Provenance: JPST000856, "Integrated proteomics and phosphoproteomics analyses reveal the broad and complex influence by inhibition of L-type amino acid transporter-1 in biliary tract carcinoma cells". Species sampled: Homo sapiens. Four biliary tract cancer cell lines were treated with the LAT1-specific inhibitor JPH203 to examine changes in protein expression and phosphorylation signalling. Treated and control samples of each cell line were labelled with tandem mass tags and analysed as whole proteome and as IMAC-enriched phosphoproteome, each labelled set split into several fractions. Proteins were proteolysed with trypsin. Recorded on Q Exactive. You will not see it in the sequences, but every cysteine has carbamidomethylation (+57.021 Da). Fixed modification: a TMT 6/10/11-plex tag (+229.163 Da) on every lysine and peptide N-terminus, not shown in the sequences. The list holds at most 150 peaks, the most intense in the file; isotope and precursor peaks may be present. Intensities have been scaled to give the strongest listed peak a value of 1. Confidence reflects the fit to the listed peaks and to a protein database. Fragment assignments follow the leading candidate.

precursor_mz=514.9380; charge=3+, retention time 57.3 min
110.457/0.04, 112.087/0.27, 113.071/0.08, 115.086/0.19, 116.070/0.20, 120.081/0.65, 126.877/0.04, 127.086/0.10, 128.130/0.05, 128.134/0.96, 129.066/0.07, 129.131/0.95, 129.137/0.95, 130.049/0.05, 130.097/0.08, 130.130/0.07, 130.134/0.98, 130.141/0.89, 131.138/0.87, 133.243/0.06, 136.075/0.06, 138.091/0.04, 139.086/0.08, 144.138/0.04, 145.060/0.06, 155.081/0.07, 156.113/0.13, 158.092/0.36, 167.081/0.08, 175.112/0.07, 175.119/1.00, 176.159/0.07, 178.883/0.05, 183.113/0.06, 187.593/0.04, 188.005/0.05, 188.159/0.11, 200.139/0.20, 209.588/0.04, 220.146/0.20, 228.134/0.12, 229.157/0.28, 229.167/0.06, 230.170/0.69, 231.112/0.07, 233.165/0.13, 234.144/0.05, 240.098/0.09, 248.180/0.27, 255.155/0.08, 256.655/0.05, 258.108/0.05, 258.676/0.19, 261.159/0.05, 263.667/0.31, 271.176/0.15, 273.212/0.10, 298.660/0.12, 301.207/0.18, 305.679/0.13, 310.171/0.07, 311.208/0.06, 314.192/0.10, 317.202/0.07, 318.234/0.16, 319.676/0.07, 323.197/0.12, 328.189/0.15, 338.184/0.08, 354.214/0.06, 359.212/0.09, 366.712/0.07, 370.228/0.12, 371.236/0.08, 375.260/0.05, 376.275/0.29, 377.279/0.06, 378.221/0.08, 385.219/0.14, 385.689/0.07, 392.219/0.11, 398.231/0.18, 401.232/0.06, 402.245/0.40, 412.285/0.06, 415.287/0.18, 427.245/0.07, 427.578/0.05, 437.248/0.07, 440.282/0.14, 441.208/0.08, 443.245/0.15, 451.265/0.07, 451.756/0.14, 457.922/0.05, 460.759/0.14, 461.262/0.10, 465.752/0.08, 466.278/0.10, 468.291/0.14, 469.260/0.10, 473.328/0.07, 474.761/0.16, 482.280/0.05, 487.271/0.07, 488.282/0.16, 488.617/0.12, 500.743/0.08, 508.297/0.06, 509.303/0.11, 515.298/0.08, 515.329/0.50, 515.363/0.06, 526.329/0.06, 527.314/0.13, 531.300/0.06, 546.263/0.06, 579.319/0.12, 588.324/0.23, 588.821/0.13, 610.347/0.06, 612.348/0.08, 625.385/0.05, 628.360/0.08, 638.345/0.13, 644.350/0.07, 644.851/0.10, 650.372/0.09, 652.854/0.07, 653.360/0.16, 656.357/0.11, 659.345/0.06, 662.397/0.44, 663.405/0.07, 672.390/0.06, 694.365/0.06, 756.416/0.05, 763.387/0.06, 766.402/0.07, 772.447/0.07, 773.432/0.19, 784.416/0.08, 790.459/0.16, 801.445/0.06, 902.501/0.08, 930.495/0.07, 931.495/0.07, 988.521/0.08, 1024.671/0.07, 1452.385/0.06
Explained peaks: y(1) at 175.119 | y(3) at 402.245 | y(5) at 662.397 | y(6) at 790.459 | b(1) at 301.207 | b(2)++ at 229.157 | b(5)++ at 441.208 | y(1)-NH3 at 158.092 | y(2)-NH3 at 271.176 | y(3)-NH3 at 385.219 | y(6)-NH3 at 773.432 | y(8)-H3PO4 at 988.521 | b(2)-NH3 at 440.282 | b(3)-H3PO4 at 526.329 | b(3)-H3PO4++ at 263.667 | b(4)-H3PO4++ at 328.189 | b(5)-H3PO4++ at 392.219 | b(6)-H3PO4 at 930.495 | b(6)-H3PO4++ at 465.752 | b(8)-H3PO4++ at 579.319 | a(1) at 273.212 | precursor-H3PO4+++ at 482.280 | R-NH3 immonium at 112.087 | F immonium at 120.081 | whole tag at 230.170 | reporter at 128.130 | reporter at 128.134 | reporter at 129.131 | reporter at 129.137 | reporter at 130.130 | reporter at 130.134 | reporter at 130.141 | reporter at 131.138 | y(5) iso1 at 663.405 | b(6)-H3PO4 iso1 at 931.495
Best candidate: ARS[Phospho]EQFINLR (very strong)
PTMs: phosphorylation on S3
Formula: C61[13C]4H109N19[15N]O21P
Monoisotopic mass: 1541.7918 Da
Share of listed intensity explained: 52%
Backbone bonds with an ion: 6 of 9
Order taken from the database: S3-E4, F6-I7, N8-L9